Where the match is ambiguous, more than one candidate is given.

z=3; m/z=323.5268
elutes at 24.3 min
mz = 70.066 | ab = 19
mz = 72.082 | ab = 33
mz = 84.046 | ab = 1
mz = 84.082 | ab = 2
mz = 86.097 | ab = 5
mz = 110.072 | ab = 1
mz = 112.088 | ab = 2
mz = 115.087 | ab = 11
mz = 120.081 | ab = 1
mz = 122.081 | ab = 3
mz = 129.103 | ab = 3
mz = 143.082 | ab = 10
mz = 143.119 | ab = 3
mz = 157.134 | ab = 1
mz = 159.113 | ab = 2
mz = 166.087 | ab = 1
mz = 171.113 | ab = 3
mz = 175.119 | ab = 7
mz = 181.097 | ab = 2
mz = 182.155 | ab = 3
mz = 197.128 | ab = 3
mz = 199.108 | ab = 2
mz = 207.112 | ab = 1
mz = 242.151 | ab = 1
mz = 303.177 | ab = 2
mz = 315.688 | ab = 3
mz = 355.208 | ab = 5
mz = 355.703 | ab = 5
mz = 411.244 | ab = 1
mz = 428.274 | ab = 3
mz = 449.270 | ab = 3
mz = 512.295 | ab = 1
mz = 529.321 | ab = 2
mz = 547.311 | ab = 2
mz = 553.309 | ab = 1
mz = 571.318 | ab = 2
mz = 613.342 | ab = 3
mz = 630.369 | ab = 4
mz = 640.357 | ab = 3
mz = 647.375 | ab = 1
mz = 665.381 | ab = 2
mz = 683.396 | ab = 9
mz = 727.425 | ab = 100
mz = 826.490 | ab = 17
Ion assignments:
| m/z | ion |
|---|---|
| 175.119 | y1+ |
| 428.274 | y3+ |
| 529.321 | y4+ |
| 630.369 | y5+ |
| 315.688 | y5++ |
| 727.425 | y6+ |
| 826.490 | y7+ |
| 449.270 | y8++ |
| 143.082 | b2+ |
| 242.151 | b3+ |
| 411.244 | y3-NH3+ |
| 512.295 | y4-NH3+ |
| 613.342 | y5-NH3+ |
| 355.208 | y6-H2O++ |
| 355.703 | y6-NH3++ |
| 115.087 | a2+ |
| 143.119 | int AV-CO |
| 171.113 | int AV |
| 181.097 | int PT-H2O |
| 197.128 | int VP |
| 199.108 | int PT |
| 553.309 | int PTTPR |
| 70.066 | imm(P) |
| 72.082 | imm(V) |
| 112.088 | imm(R-NH3) |
Suggested sequence: AAVPTTPRR [99%]
Modifications: none | Elemental formula: C41H73N15O12 | Calculated mass: 967.5563 Da | Bonds covered: 7 of 8 | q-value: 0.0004 | Protein match: Msx2-interacting protein (SPEN, Q96T58) | Organism: Homo sapiens | Residues whose order the peaks leave open: P7-R8

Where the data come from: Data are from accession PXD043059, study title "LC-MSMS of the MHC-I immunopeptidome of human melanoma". The sample originates from Homo sapiens. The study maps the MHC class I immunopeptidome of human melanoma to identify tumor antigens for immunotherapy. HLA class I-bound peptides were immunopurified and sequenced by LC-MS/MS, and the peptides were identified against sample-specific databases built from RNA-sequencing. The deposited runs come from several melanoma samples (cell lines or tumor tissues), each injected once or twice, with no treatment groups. Recorded for this sample: extract: MHC class I immunoprecipitated peptides. Peptides analyzed as is, no protease digest. Instrument used: orbitrap.